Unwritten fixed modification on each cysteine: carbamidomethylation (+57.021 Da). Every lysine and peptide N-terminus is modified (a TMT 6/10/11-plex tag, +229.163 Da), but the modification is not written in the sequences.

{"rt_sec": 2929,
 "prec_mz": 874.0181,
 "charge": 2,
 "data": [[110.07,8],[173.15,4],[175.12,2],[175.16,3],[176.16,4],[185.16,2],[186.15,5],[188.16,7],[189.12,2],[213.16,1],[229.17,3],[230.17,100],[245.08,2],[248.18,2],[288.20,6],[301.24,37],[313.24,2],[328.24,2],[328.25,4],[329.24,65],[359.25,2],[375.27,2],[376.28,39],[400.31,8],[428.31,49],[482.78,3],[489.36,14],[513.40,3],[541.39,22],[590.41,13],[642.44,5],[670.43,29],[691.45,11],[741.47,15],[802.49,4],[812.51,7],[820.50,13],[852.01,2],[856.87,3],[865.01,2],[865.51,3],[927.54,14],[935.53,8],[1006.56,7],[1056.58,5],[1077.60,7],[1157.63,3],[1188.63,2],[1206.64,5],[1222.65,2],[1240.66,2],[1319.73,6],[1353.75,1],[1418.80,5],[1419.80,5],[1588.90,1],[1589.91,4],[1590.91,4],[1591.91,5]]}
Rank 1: VVLEAADETTLK
Est. probability: 99%
Other possibilities: -
Modified residues: only the fixed ones
Elemental formula: C72[13C]8H137N15[15N]2O25
Monoisotopic mass: 1746.0181 Da
Precursor error: +2.1 ppm
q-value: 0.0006
Organism: Mus musculus
Measured neutral mass: 1746.022 Da
Order taken from the database: none
Peak labels:
int VL-CO	185.16
int VL	213.16
cleaved tag	230.17
int DE	245.08
a1	301.24
b1	329.24
y1-NH3	359.25
y1	376.28
a2	400.31
b2	428.31
y2	489.36
a3	513.40
b3	541.39
y3	590.41
a4	642.44
b4	670.43
y4	691.45
b5	741.47
y5-H2O	802.49
b6	812.51
y5	820.50
precursor-H2O^2	865.01
precursor-H2O^2+i	865.51
b7	927.54
y6	935.53
y7	1006.56
b8	1056.58
y8	1077.60
b9	1157.63
y9-H2O	1188.63
y9	1206.64
b10-H2O	1240.66
y10	1319.73
b11-H2O	1353.75
y11	1418.80
y11+i	1419.80

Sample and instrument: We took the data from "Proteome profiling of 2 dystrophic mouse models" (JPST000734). The sample was taken from Mus musculus. The sample: strain: C57BL/6 background; material: tibialis anterior muscle; health: mixed: healthy and Duchenne muscular dystrophy models; multiplexed genotypes: wild type, mdx, mdx52 (3 mice each); fraction: IEF fraction 27. Protein digestion was performed with trypsin. The mass spectrometer used was Q Exactive, with HCD as the fragmentation method.